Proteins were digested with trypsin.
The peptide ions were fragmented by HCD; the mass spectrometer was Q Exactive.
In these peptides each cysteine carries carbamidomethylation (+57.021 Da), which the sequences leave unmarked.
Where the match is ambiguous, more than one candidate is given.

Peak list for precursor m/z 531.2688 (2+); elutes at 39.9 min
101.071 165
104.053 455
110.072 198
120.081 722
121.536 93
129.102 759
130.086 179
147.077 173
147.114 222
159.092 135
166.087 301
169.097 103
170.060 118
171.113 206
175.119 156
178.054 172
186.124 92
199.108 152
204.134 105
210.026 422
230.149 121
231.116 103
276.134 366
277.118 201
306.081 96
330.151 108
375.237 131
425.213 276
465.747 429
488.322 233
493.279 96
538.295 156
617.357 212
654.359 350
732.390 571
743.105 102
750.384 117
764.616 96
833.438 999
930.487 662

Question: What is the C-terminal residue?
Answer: R, that is, arginine.

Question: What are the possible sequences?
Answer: MPTDEIISR
Certainty: firm, 99%

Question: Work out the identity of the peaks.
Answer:
104.053	Imm-M
175.119	y1+
330.151	b3+
375.237	y3+
465.747	y8++
488.322	y4+
617.357	y5+
732.390	y6+
833.438	y7+
930.487	y8+